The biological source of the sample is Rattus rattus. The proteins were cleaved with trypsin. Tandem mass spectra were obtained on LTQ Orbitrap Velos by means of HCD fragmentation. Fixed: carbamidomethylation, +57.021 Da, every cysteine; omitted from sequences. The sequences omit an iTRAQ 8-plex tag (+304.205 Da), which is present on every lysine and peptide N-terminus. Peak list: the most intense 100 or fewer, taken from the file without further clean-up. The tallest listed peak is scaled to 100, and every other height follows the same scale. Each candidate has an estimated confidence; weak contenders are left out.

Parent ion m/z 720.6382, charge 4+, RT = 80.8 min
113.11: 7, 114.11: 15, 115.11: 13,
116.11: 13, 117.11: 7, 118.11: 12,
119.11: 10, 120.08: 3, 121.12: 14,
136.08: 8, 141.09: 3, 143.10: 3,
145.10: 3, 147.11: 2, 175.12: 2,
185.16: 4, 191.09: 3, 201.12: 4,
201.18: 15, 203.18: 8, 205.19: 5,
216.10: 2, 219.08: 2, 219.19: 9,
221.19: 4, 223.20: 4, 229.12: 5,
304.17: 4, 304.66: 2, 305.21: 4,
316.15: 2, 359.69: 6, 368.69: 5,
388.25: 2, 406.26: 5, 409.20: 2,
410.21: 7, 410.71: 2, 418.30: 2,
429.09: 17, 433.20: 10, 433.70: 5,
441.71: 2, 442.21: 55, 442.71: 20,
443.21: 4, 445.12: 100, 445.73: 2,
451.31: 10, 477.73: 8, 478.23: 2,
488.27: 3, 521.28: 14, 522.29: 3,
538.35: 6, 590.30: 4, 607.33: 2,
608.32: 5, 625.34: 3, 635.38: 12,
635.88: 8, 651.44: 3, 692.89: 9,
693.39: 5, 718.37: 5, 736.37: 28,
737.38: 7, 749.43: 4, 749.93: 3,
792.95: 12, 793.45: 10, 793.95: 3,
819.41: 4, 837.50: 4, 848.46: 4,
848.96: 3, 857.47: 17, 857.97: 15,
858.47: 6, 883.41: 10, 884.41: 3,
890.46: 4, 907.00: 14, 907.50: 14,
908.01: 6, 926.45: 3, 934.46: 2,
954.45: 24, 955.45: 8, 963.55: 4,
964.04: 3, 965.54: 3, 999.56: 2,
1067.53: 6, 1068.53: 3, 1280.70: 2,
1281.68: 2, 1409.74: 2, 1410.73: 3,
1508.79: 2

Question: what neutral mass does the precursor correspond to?
In daltons, 2878.524, from (m/z − 1.00728) × 4.

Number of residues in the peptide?
20 residues in total.

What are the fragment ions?
736.37 is b4; 954.45 is b6; 857.47 is y12 2+; 114.11 is reporter ion; 857.97 is y12 2+ 13C; 521.28 is b2; 907.00 is y13 2+; 121.12 is reporter ion; 907.50 is y13 2+ 13C; 116.11 is reporter ion; 115.11 is reporter ion; 118.11 is reporter ion; 635.38 is y8 2+; 792.95 is y11 2+; 793.45 is y11 2+ 13C; 119.11 is reporter ion; 451.31 is y1; 883.41 is b5; 692.89 is y9 2+; 955.45 is b6 13C; 136.08 is Imm-Y; 635.88 is y8 2+ 13C; 117.11 is reporter ion; 737.38 is b4 13C; 113.11 is reporter ion; 1067.53 is b7; 538.35 is y2; 908.01 is y13 2+ 13C2; 858.47 is y12 2+ 13C2; 718.37 is b4-H2O; 693.39 is y9 2+ 13C; 608.32 is b3; 406.26 is b1; 890.46 is b6-CH4SO; 305.21 is intact tag; 749.43 is y10 2+; 963.55 is y14 2+; 819.41 is b5-CH4SO; 837.50 is y5; 590.30 is b3-H2O; 848.46 is y12-H2O 2+; 651.44 is y3; 793.95 is y11 2+ 13C2; 884.41 is b5 13C; 926.45 is a6; 964.04 is y14 2+ 13C; 1068.53 is b7 13C; 848.96 is y12-H2O 2+ 13C; 522.29 is b2 13C; 749.93 is y10 2+ 13C; 316.15 is int VES

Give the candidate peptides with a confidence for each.
TDSQM(ox)ALVESLDYLRGEISK 99%

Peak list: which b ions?
b1, b2, b3, b4, b5, b6 and b7.

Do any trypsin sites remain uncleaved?
Yes; the enzyme missed 1, after R15.